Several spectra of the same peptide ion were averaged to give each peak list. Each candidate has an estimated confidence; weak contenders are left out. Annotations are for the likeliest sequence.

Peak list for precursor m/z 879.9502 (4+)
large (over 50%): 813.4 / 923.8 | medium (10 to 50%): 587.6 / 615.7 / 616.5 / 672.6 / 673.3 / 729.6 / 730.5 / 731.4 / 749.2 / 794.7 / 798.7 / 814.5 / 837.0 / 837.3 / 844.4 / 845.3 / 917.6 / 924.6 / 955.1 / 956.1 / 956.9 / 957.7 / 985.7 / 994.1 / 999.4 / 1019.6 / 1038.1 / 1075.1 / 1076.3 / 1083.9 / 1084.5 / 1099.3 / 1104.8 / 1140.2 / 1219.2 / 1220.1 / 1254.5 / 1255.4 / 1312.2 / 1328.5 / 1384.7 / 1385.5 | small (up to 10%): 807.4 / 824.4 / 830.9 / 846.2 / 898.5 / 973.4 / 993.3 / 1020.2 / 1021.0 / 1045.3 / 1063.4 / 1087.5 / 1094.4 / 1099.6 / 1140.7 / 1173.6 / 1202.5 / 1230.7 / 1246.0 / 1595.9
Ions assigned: y11++ 587.6; y13++ 672.6; y7 729.6; b7 749.2; y15++ 798.7; y23+++ 813.4; y24+++ 837.0; b8-H2O 844.4; b8-H2O isotope 845.3; y17++ 898.5; y26+++ 923.8; y18++ 955.1; y27+++ 956.9; y28+++ 999.4; y19++ 1019.6; y30+++ 1076.3; y20++ 1083.9; b20++ 1087.5; y21++ 1140.2; y11 1173.6; y23++ 1219.2; y12 1230.7; y25++ 1328.5; y26++ 1384.7; y15 1595.9
Shortlist: {"M(+15.99)GSDDQVIFAGTLQELAEHDIGPPLHSVVLVGR": "confident"}
Mods: oxidation on M1 | Elemental formula: C154H246N42O50S | Theoretical neutral mass: 3515.7719 Da | Cleavages seen: 17 of 32 | From protein: Diphthine methyl ester synthase (dph5, O74898) | Residues: 221-253 | Taxon: Schizosaccharomyces pombe

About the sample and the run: The sample was sourced from Schizosaccharomyces pombe. Fragmentation method: CID. Fragment masses are of low resolution, good to about 0.5 m/z.